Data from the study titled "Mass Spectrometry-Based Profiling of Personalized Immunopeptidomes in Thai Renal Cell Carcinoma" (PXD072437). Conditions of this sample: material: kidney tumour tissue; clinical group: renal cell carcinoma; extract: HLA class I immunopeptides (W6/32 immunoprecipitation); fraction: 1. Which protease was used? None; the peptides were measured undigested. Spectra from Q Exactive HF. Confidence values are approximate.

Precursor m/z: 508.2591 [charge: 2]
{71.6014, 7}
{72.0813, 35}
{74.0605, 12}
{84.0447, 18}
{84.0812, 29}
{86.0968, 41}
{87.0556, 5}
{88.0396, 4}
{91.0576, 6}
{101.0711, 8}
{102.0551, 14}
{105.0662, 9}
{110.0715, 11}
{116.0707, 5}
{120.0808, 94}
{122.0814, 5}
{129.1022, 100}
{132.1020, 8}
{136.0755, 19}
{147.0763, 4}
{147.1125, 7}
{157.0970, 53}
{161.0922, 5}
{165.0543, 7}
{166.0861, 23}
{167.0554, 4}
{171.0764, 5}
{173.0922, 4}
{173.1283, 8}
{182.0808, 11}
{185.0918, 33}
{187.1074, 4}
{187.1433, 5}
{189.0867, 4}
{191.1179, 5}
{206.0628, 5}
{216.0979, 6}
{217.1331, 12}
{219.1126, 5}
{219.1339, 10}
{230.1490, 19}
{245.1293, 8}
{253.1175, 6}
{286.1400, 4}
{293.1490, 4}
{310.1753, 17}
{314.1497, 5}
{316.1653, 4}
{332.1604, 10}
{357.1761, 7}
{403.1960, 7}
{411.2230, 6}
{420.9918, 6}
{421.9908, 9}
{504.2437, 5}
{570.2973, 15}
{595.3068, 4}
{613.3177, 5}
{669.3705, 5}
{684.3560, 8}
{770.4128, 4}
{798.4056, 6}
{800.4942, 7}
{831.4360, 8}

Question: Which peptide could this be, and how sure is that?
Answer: {"SPFATTTKY": "99%"}

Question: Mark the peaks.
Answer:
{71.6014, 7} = unknown
{72.0813, 35} = unknown
{74.0605, 12} = Imm-T
{84.0447, 18} = unknown
{84.0812, 29} = Imm-K-NH3
{86.0968, 41} = unknown
{87.0556, 5} = unknown
{88.0396, 4} = unknown
{91.0576, 6} = unknown
{101.0711, 8} = unknown
{102.0551, 14} = unknown
{105.0662, 9} = unknown
{110.0715, 11} = unknown
{116.0707, 5} = unknown
{120.0808, 94} = Imm-F
{122.0814, 5} = unknown
{129.1022, 100} = unknown
{132.1020, 8} = unknown
{136.0755, 19} = Imm-Y
{147.0763, 4} = unknown
{147.1125, 7} = unknown
{157.0970, 53} = a2
{161.0922, 5} = unknown
{165.0543, 7} = unknown
{166.0861, 23} = unknown
{167.0554, 4} = unknown
{171.0764, 5} = unknown
{173.0922, 4} = unknown
{173.1283, 8} = unknown
{182.0808, 11} = y1
{185.0918, 33} = b2
{187.1074, 4} = unknown
{187.1433, 5} = unknown
{189.0867, 4} = unknown
{191.1179, 5} = unknown
{206.0628, 5} = unknown
{216.0979, 6} = unknown
{217.1331, 12} = unknown
{219.1126, 5} = unknown
{219.1339, 10} = unknown
{230.1490, 19} = unknown
{245.1293, 8} = unknown
{253.1175, 6} = unknown
{286.1400, 4} = unknown
{293.1490, 4} = y2-NH3
{310.1753, 17} = y2
{314.1497, 5} = b3-H2O
{316.1653, 4} = internal PFA
{332.1604, 10} = b3
{357.1761, 7} = unknown
{403.1960, 7} = b4
{411.2230, 6} = y3
{420.9918, 6} = unknown
{421.9908, 9} = unknown
{504.2437, 5} = b5
{570.2973, 15} = unknown
{595.3068, 4} = y5-H2O
{613.3177, 5} = y5
{669.3705, 5} = unknown
{684.3560, 8} = y6
{770.4128, 4} = unknown
{798.4056, 6} = unknown
{800.4942, 7} = unknown
{831.4360, 8} = unknown

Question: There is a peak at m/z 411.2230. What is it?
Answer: The signal at m/z 411.2230 corresponds to y3, namely the last 3 residues (TKY), charge 1+.